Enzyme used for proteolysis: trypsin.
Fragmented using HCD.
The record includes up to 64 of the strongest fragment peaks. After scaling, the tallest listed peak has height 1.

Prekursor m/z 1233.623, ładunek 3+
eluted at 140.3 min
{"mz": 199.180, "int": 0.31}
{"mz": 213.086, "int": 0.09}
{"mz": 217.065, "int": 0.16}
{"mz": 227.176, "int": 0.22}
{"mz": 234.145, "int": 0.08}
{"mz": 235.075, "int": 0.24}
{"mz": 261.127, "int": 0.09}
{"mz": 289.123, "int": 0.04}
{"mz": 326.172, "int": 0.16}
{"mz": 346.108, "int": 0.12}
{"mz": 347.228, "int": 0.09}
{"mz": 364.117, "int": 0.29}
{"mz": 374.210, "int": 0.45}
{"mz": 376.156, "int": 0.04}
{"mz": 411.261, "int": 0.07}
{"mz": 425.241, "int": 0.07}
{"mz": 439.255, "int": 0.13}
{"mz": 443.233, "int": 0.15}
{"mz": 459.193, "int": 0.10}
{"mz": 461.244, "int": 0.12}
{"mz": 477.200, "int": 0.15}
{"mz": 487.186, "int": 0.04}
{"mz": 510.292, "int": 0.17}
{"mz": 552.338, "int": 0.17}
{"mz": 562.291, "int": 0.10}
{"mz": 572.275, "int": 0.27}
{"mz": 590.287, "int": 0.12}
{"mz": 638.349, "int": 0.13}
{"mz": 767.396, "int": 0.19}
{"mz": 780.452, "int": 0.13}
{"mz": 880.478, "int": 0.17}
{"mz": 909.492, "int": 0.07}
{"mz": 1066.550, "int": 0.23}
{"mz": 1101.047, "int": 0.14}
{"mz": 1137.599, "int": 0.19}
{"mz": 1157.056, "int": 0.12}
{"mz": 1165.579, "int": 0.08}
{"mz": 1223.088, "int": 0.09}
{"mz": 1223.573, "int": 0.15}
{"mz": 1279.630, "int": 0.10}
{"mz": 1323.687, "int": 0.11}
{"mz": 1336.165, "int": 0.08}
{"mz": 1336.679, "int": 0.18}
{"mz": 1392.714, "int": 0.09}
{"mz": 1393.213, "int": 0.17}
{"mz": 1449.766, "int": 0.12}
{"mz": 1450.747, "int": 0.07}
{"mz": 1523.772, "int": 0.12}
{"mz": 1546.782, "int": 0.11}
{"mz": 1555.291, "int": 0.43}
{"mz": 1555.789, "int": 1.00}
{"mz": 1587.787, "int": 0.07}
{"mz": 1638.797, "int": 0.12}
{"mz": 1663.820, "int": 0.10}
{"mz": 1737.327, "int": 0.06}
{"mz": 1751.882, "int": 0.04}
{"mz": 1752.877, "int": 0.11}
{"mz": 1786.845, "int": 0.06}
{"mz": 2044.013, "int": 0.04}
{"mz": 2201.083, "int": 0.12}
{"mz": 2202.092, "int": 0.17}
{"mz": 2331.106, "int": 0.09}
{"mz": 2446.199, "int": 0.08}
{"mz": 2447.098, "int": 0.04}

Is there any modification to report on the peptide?
Yes, this peptide has oxidation on M3.

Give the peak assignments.
234.145 is y2 +SK, 347.228 is y3 +L, 510.292 is y4 +Y, 638.349 is y5 +Q, 767.396 is y6 +E, 880.478 is y7 +L, 1066.550 is y8 +W, 1137.599 is y9 +A, 1323.687 is y11 +SV, 1523.772 is y13 +AE, 1638.797 is y14 +D, 1751.882 is y15 +L, 2201.083 is y19, 1101.047 is y19(2+), 1165.579 is y20(2+) +E, 1223.088 is y21(2+) +D, 1279.630 is y22(2+) +L, 1336.165 is y23(2+) +L, 1392.714 is y24(2+) +L, 1555.291 is y27(2+) +PDI, 227.176 is b2 +LI, 374.210 is b3 +M(+15.99), 461.244 is b4 +S, 590.287 is b5 +E, 1157.056 is y20-17(2+), 1546.782 is y27-17(2+), 443.233 is b4-18, 572.275 is b5-18, 2044.013 is b18-17, 2446.199 is b22-17, 1223.573 is b22-17(2+), 199.180 is a2, 562.291 is a5, 213.086 is int. PD, 217.065 is int. M(+15.99)S-18, 235.075 is int. M(+15.99)S, 261.127 is int. IM(+15.99), 326.172 is int. PDI, 346.108 is int. M(+15.99)SE-18, 364.117 is int. M(+15.99)SE, 439.255 is int. PDIL, 477.200 is int. IM(+15.99)SE, 552.338 is int. PDILL, 1393.213 is y24(2+)+i, 1555.789 is y27(2+)+i, 2202.092 is y19+i

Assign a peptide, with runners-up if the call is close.
LIM(+15.99)SEPDILLLDEPTNHLDAESVAWLEQYLSK
Confidence in the match: very high, 99%

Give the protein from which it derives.
Energy-dependent translational throttle protein EttA (ettA, A0A1Z3NA05, Bdellovibrio bacteriovorus), residues 180 to 211.